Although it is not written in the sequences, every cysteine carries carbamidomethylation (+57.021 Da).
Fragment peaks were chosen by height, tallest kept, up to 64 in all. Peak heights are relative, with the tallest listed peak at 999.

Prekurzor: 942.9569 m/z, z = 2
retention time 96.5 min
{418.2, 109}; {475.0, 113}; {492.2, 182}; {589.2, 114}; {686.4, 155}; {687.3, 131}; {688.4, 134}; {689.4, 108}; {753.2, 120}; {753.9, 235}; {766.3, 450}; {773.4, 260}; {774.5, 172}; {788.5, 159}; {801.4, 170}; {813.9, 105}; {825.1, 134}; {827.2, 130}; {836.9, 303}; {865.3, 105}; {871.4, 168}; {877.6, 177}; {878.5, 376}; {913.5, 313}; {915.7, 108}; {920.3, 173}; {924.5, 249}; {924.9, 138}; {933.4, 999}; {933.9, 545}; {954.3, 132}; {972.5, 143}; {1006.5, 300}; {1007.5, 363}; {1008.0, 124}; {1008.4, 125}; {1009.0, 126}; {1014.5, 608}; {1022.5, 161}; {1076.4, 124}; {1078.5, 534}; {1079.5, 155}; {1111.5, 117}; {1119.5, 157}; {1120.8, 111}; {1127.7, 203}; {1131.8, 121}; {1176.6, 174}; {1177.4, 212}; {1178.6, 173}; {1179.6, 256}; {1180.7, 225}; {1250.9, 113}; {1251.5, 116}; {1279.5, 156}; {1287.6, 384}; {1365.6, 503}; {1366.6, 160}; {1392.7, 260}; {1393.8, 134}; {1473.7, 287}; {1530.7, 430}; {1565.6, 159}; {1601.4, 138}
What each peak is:
ion	m/z
y6	766.3
y7 +F	913.5
y8 +T	1014.5
y9 +L	1127.7
y10 +C	1287.6
y12 +GE	1473.7
y13 +G	1530.7
y14^2 +A	801.4
y15^2 +A	836.9
b9	871.4
b10 +T	972.5
b11 +F	1119.5
p-18^2	933.9
Best candidate: IVAAGGECLTFDEYALR
Confidence in the match: 99%
Competing matches: -
Theoretical neutral mass: 1883.9087 Da
Precursor mass error: -5.0 ppm
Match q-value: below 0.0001
Protein: Large ribosomal subunit protein uL15/eL18 domain-containing protein (AB1Y20_005799, A0AB34J2N5)

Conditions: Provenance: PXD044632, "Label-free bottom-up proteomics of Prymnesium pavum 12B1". Sample: Prymnesium parvum. Digested with trypsin. Instrument used: Orbitrap Fusion. Fragmentation used: CID. Fragments were measured at unit resolution, so match them within 0.5 m/z.